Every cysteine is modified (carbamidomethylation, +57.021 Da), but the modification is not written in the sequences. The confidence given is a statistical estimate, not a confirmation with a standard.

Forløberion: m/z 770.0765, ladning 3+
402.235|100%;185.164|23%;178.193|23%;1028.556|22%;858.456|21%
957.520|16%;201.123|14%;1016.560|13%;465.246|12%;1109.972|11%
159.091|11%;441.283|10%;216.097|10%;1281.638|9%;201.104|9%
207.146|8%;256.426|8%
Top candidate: EVVHIGPGINTYAVDDLLPGTK (probable)
Modifications: none | Molecular formula: C104H166N26O33 | Theoretical neutral mass: 2307.2111 Da | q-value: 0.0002 | Source protein: Leucine-rich repeat, immunoglobulin-like domain and transmembrane domain-containing protein 2 (LRIT2, A6NDA9) | Measured neutral mass: 2307.208 Da | Residues the ladder does not order: E1-H4, I5-N10, T11-Y12, D15-L18, P19-K22
Labelled peaks:
- 402.235: y4
- 858.456: y8
- 957.520: y9
- 1028.556: y10
- 465.246: b4
- 1016.560: b10
- 201.123: a2
- 216.097: int(NT)

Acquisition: The sample comes from Homo sapiens. Experimental condition: material: retinal pigment epithelium, organelle-enriched fraction; clinical group: no AMD (Minnesota Grading System stage 1). The proteins underwent trypsin digestion. The spectra were recorded on Orbitrap Fusion Lumos.